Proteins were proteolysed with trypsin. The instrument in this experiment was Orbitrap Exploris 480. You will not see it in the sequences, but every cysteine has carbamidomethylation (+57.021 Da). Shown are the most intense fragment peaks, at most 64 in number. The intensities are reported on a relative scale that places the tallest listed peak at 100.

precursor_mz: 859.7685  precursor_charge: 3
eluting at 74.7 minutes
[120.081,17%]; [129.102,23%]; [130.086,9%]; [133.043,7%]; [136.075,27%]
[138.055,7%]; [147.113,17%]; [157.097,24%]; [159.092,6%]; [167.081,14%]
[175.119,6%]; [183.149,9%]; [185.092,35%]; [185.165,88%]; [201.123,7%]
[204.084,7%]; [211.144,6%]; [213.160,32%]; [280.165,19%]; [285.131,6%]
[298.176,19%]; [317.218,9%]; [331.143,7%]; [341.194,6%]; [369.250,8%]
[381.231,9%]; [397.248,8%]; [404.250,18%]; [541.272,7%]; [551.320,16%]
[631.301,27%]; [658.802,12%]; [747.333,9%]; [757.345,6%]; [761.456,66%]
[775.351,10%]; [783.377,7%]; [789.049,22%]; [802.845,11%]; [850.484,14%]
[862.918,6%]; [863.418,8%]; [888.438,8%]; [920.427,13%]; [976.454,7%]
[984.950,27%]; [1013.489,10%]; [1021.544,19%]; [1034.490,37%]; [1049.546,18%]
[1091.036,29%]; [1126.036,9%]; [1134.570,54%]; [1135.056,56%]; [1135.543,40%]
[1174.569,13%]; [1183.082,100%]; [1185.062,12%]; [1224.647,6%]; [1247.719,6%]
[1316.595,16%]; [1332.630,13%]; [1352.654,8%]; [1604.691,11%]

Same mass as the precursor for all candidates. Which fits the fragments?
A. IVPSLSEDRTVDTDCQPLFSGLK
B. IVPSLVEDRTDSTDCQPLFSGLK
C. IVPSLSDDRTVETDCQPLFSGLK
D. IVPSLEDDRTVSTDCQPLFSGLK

B. Matching the b and y ions to the spectrum gives 12 for A, 16 for B, 12 for C and 13 for D.

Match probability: 99%
Annotated peaks: imm. F 120.081, y1-H2O 129.102, y1-NH3 130.086, imm. C(cam) 133.043, y1 147.113, internal-PS-CO 157.097, internal-PS-H2O 167.081, internal-PL-CO 183.149, internal-PS 185.092, a2 185.165, internal-SL 201.123, internal-PL 211.144, b2 213.160, internal-PSL-H2O 280.165, internal-PSL 298.176, y3 317.218, a4 369.250, y7++ 381.231, b4 397.248, y4 404.250, y5 551.320, y7 761.456, y21+++ 789.049, y15++ 862.918, y15++ isotope 863.418, y16++ 920.427, y17++ 984.950, y18++ 1034.490, y9 1049.546, y19++ 1091.036, y20-NH3++ 1126.036, y21-NH3++ 1174.569, y21++ 1183.082, y12 1352.654
Probable second peptide in the scan: HFATFGNLSTNAAILGNPLVAEHGK (3+, m/z 860.45): y3 341.194, y5 541.272, b7 775.351, y8 850.484, b8 888.438, y10 1021.544, y12 1247.719, b13 1332.630